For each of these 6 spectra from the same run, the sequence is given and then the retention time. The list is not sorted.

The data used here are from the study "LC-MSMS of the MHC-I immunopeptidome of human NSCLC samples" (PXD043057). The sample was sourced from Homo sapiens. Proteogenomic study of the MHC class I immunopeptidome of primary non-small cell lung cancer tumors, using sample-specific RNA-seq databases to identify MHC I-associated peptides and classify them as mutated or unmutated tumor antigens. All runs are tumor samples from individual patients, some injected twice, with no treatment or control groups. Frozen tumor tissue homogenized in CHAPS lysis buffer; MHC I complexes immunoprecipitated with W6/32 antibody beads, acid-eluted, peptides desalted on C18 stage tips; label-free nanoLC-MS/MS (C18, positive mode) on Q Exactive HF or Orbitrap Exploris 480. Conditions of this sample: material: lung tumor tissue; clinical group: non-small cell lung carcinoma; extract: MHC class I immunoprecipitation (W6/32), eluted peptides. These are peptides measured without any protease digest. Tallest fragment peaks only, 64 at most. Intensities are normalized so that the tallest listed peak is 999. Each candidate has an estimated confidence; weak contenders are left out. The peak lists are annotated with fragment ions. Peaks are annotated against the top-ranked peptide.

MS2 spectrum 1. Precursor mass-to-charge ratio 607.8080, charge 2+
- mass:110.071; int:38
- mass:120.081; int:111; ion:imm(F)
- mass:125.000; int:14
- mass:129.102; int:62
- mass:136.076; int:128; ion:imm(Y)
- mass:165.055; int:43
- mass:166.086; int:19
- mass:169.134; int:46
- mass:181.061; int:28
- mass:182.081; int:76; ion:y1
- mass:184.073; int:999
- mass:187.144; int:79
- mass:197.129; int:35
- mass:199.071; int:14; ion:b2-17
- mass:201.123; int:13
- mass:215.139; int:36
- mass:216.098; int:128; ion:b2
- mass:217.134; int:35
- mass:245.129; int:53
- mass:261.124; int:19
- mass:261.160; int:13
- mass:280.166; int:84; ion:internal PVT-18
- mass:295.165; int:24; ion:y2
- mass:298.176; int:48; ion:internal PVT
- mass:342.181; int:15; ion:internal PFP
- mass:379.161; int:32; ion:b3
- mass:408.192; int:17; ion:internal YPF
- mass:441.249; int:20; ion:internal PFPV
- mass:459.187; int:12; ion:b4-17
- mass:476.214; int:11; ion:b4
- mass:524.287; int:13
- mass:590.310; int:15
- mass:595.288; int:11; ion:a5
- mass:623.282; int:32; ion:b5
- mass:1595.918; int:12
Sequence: SQYPFPVTLY
Reliability: 0.99
tR = 74.8 min

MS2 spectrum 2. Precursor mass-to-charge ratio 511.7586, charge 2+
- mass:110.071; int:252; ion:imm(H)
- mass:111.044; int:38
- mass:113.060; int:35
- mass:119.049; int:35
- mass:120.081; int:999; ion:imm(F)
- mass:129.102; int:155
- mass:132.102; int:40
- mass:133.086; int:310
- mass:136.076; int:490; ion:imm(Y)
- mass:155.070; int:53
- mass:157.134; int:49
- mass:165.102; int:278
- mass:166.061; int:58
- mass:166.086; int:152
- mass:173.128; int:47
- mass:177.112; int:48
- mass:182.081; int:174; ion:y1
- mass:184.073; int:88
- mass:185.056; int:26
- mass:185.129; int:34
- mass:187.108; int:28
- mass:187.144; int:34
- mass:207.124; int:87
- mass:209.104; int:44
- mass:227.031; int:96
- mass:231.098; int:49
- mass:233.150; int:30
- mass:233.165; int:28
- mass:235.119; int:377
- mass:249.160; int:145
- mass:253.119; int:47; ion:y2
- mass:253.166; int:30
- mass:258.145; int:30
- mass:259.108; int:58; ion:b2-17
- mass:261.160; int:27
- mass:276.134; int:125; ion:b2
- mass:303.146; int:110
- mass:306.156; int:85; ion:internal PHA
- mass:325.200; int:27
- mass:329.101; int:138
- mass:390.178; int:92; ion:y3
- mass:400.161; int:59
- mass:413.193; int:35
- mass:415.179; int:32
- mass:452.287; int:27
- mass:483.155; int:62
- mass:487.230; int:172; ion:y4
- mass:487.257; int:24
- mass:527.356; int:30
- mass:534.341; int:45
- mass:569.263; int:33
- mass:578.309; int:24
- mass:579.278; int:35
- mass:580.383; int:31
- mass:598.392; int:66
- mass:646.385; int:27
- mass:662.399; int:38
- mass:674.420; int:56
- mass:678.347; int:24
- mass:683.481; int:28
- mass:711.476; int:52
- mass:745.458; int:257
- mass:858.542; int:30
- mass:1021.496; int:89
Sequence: FQFLPHAY
Reliability: 0.99
tR = 61.8 min

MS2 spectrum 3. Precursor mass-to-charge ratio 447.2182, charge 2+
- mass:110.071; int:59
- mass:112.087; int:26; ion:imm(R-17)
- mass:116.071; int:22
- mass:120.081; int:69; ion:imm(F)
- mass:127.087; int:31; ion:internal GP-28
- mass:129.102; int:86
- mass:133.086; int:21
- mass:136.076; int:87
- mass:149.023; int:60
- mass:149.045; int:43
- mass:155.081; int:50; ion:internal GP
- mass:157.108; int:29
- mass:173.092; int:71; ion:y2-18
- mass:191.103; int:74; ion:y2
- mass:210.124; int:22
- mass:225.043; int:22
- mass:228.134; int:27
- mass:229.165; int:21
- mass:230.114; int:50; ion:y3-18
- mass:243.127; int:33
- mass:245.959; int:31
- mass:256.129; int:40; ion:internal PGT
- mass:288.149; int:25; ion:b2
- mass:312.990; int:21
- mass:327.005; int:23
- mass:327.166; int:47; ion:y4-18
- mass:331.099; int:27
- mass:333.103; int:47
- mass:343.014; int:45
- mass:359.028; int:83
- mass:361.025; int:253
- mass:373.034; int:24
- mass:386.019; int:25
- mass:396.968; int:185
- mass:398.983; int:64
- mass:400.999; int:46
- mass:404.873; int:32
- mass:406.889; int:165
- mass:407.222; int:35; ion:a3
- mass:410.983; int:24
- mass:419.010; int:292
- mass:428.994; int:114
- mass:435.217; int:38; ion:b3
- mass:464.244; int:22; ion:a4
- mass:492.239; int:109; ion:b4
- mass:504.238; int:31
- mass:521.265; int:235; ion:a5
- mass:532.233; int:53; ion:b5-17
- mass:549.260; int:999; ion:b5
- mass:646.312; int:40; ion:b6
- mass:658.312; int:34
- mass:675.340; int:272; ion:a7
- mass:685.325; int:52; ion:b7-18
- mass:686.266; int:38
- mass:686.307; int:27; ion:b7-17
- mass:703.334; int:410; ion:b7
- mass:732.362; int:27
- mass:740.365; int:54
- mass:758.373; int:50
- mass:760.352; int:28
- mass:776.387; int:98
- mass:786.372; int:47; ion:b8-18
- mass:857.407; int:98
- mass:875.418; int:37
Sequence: RMFGGPGTA
Reliability: 0.99
tR = 32.5 min

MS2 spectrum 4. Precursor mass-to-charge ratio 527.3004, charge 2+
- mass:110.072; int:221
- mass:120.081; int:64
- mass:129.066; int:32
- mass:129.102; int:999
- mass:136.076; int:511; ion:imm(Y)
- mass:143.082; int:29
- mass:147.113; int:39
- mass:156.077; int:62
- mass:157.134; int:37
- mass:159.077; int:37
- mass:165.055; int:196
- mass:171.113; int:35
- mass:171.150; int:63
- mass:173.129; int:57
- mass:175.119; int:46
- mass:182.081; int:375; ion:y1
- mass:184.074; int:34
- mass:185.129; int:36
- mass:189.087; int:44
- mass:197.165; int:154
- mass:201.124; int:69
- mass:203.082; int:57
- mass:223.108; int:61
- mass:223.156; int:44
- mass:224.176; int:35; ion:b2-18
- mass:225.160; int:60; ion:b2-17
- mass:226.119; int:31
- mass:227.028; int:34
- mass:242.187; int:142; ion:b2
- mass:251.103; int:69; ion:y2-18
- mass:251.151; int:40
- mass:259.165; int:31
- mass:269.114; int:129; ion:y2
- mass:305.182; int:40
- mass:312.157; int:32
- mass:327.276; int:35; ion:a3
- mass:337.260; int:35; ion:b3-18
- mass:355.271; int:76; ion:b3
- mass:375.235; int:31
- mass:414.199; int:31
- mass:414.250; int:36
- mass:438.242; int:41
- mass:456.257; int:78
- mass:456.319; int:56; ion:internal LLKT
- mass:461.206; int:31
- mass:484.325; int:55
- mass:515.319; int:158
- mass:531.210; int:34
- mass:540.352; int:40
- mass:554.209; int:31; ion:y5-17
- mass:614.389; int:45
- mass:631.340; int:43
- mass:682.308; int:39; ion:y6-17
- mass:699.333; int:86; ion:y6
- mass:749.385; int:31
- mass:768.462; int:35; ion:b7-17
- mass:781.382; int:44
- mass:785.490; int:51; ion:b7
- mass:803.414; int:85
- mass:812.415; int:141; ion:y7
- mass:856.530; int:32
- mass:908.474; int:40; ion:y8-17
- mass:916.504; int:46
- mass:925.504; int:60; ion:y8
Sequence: KLLKTSNSY
Reliability: 0.99
Likely co-fragmented peptide: VVNKVPLTGK, charge 2, m/z 527.83; its peaks: y1 147.113, y3 305.182, y5 515.319, b5 540.352, y6 614.389, y8 856.530
tR = 24.1 min

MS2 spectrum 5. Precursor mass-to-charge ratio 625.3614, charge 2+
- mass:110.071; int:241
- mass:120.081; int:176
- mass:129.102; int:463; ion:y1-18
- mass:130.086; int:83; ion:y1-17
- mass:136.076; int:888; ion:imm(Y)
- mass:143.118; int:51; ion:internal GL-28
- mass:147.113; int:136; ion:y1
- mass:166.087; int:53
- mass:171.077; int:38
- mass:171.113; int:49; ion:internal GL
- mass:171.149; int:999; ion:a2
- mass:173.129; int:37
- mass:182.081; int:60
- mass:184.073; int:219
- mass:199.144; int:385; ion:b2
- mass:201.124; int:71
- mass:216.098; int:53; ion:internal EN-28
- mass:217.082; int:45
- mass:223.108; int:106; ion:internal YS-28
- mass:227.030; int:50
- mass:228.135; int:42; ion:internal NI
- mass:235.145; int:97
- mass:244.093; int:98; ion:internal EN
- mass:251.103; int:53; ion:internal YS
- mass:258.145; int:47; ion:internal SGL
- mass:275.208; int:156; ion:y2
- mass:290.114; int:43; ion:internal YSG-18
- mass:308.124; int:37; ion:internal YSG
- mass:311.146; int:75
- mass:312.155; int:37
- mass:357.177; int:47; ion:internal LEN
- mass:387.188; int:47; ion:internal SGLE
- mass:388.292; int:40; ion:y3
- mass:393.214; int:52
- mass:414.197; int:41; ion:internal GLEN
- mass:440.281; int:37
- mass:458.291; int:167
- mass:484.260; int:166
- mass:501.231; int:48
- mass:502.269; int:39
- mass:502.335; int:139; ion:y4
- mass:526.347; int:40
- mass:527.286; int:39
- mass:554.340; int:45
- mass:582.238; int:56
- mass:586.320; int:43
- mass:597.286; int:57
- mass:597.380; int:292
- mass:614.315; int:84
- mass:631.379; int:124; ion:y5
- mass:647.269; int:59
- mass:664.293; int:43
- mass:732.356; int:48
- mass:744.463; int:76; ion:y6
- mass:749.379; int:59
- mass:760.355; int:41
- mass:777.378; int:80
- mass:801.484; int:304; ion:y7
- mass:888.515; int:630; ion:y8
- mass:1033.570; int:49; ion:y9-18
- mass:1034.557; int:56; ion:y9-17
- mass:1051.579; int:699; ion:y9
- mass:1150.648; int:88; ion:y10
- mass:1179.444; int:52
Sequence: VVYSGLENIKK
Reliability: 0.99
tR = 36.7 min

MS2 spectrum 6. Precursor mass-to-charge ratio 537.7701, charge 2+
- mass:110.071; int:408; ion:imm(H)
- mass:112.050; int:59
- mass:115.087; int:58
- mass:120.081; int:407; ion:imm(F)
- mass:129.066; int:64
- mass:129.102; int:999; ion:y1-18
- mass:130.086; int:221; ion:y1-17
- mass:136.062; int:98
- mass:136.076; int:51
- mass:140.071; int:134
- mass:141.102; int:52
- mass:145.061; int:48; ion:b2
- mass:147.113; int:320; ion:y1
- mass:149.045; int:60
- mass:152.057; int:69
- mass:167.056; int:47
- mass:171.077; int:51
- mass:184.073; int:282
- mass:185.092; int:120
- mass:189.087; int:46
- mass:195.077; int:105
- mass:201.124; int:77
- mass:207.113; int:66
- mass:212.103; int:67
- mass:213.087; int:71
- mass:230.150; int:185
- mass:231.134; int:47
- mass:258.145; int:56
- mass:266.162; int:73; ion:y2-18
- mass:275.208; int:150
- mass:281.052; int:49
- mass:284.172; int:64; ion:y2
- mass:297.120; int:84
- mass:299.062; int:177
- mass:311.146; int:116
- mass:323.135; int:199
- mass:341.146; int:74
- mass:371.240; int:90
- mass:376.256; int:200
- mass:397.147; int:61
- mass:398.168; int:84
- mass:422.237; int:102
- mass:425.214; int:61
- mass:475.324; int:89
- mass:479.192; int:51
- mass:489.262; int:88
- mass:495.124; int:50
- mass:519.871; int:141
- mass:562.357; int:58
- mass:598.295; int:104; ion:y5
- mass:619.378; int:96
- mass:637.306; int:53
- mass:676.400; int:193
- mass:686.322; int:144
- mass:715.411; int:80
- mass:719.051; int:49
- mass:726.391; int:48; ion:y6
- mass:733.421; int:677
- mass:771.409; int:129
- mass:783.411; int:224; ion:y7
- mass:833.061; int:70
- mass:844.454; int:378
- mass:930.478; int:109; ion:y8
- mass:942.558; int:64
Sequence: GSFGKDQAHK
Reliability: 0.99
tR = 12.4 min